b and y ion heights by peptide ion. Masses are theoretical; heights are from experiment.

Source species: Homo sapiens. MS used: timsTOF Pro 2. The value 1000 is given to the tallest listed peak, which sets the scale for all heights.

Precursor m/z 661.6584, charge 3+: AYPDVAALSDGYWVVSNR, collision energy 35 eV
```
m=332.1605 i=302 (b3),
m=376.1939 i=272 (y3),
m=380.7086 i=420 (y6^2),
m=475.2623 i=1000 (y4),
m=574.3307 i=374 (y5),
m=617.2930 i=282 (b6),
m=688.3301 i=282 (b7),
m=760.4100 i=482 (y6),
m=801.4141 i=267 (b8),
m=826.4073 i=46 (y15^2),
m=923.4734 i=267 (y7),
m=956.4654 i=200 (y17^2),
m=980.4948 i=256 (y8),
m=1060.4945 i=215 (b11),
m=1095.5217 i=226 (y9),
m=1182.5538 i=395 (y10),
m=1223.5579 i=292 (b12),
m=1366.6750 i=138 (y12),
m=1409.6372 i=323 (b13)
```

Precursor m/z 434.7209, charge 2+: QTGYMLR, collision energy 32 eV
```
m=288.2030 i=754 (y2),
m=419.2435 i=969 (y3),
m=582.3068 i=923 (y4),
m=639.3283 i=1000 (y5),
m=740.3760 i=584 (y6)
```

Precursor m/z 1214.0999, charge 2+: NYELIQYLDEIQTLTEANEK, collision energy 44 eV
```
m=461.2354 i=783 (y4),
m=691.3257 i=940 (y6),
m=761.3828 i=470 (b6),
m=804.4098 i=1000 (y7),
m=1033.5160 i=470 (y9),
m=1281.5997 i=241 (b10),
m=1390.6697 i=277 (y12)
```

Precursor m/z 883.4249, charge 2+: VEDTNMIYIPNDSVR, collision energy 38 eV
```
m=445.1929 i=348 (b4),
m=590.2892 i=323 (y5),
m=687.3420 i=1000 (y6),
m=690.2763 i=279 (b6),
m=800.4261 i=443 (y7),
m=803.3604 i=475 (b7),
m=963.4894 i=165 (y8),
m=966.4237 i=279 (b8),
m=1076.5735 i=386 (y9),
m=1079.5078 i=297 (b9),
m=1207.6140 i=380 (y10)
```

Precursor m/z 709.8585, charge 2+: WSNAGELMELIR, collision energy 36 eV
```
m=274.1186 i=384 (b2),
m=288.2030 i=218 (y2),
m=388.1615 i=241 (b3),
m=401.2871 i=138 (y3),
m=459.1987 i=258 (b4),
m=516.2201 i=178 (b5),
m=530.3297 i=433 (y4),
m=645.2627 i=37 (b6),
m=661.3702 i=347 (y5),
m=758.3468 i=29 (b7),
m=774.4542 i=441 (y6),
m=903.4968 i=232 (y7),
m=960.5182 i=1000 (y8),
m=1018.4299 i=120 (b9),
m=1031.5554 i=361 (y9),
m=1145.5983 i=530 (y10),
m=1232.6304 i=310 (y11),
m=1244.5980 i=155 (b11)
```

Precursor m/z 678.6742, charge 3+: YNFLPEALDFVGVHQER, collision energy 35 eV
```
m=278.1135 i=474 (b2),
m=285.1432 i=521 (y4^2),
m=304.1616 i=421 (y2),
m=425.1819 i=491 (b3),
m=432.2201 i=438 (y3),
m=486.2565 i=438 (y8^2),
m=538.2660 i=322 (b4),
m=569.2791 i=766 (y4),
m=600.3120 i=538 (y10^2),
m=635.8306 i=485 (y11^2),
m=668.3475 i=234 (y5),
m=700.3519 i=357 (y12^2),
m=725.3689 i=1000 (y6),
m=748.8782 i=532 (y13^2),
m=805.4203 i=631 (y14^2),
m=824.4373 i=608 (y7),
m=878.9545 i=409 (y15^2),
m=948.4825 i=58 (b8),
m=971.5057 i=246 (y8),
m=1086.5327 i=357 (y9),
m=1199.6167 i=175 (y10),
m=1270.6538 i=263 (y11),
m=1399.6964 i=140 (y12),
m=1496.7493 i=222 (y13)
```

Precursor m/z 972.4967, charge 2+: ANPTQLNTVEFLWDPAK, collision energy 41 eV
```
m=315.2027 i=532 (y3),
m=384.1878 i=707 (b4),
m=430.2296 i=397 (y4),
m=512.2463 i=580 (b5),
m=616.3090 i=714 (y5),
m=625.3304 i=1000 (b6),
m=729.3930 i=595 (y6),
m=739.3734 i=270 (b7),
m=840.4210 i=357 (b8),
m=876.4614 i=532 (y7),
m=939.4894 i=444 (b9),
m=1005.5040 i=270 (y8),
m=1068.5320 i=437 (b10),
m=1104.5724 i=373 (y9),
m=1205.6201 i=365 (y10),
m=1319.6631 i=365 (y11),
m=1432.7471 i=79 (y12),
m=1560.8057 i=95 (y13)
```

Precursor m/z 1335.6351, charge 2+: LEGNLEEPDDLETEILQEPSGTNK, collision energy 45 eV
```
m=261.1557 i=904 (y2),
m=603.3097 i=976 (y6),
m=973.4949 i=1000 (y9),
m=1112.4742 i=265 (b10),
m=1558.7959 i=374 (y14)
```

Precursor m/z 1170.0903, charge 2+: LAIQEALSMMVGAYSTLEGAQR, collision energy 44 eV
```
m=298.2125 i=803 (b3),
m=374.2146 i=1000 (y3),
m=431.2361 i=378 (y4),
m=560.2787 i=252 (y5),
m=626.3508 i=449 (b6),
m=739.4349 i=504 (b7),
m=774.4105 i=236 (y7),
m=861.4424 i=260 (y8),
m=957.5074 i=559 (b9),
m=1024.5059 i=236 (y9),
m=1088.5479 i=299 (b10),
m=1095.5430 i=173 (y10),
m=1152.5643 i=315 (y11),
m=1187.6163 i=662 (b11),
m=1244.6377 i=504 (b12),
m=1251.6328 i=590 (y12),
m=1382.6732 i=520 (y13)
```

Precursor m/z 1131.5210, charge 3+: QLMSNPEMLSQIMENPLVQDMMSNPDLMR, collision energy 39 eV
```
m=373.1867 i=396 (y6^2),
m=373.1904 i=227 (b3),
m=419.2435 i=58 (y3),
m=574.2654 i=331 (b5),
m=631.3232 i=1000 (y5),
m=669.2859 i=428 (y11^2),
m=718.8202 i=234 (y12^2),
m=745.3661 i=506 (y6),
m=800.3607 i=156 (b7),
m=823.8886 i=506 (y14^2),
m=832.3982 i=162 (y7),
m=931.4012 i=169 (b8),
m=945.4313 i=273 (y16^2),
m=963.4387 i=260 (y8),
m=1010.9516 i=461 (y17^2),
m=1044.4852 i=506 (b9),
m=1131.5173 i=468 (b10),
m=1175.0389 i=409 (y20^2),
m=1209.5061 i=273 (y10),
m=1231.5809 i=260 (y21^2),
m=1259.5759 i=325 (b11),
m=1337.5647 i=480 (y11),
m=1436.6331 i=201 (y12)
```

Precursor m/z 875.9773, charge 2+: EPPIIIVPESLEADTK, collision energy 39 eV
```
m=324.1554 i=846 (b3),
m=363.1874 i=736 (y3),
m=550.3235 i=879 (b5),
m=563.2672 i=659 (y5),
m=663.4076 i=769 (b6),
m=762.4760 i=374 (b7),
m=763.3832 i=417 (y7),
m=989.4786 i=209 (y9),
m=1088.5470 i=253 (y10),
m=1188.6875 i=1000 (b11),
m=1201.6311 i=417 (y11),
m=1314.7151 i=670 (y12)
```

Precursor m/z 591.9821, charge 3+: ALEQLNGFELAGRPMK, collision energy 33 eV
```
m=314.1711 i=367 (b3),
m=442.2296 i=333 (b4),
m=553.2948 i=884 (y10^2),
m=588.3286 i=823 (y5),
m=610.3162 i=1000 (y11^2),
m=659.3657 i=721 (y6),
m=726.3781 i=326 (b7),
m=730.8876 i=850 (y13^2),
m=772.4498 i=857 (y7),
m=795.4089 i=204 (y14^2),
m=851.9509 i=667 (y15^2),
m=873.4465 i=469 (b8),
m=901.4924 i=605 (y8),
m=1048.5608 i=238 (y9),
m=1105.5823 i=564 (y10),
m=1115.5731 i=122 (b10),
m=1219.6252 i=381 (y11),
m=1332.7092 i=231 (y12)
```

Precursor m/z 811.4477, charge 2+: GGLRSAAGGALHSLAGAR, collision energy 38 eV
```
m=574.3307 i=731 (y6),
m=670.3631 i=484 (b8),
m=711.3896 i=591 (y7),
m=727.3846 i=785 (b9),
m=1080.5908 i=1000 (y12),
m=1135.5967 i=602 (b13),
m=1394.7611 i=398 (y15)
```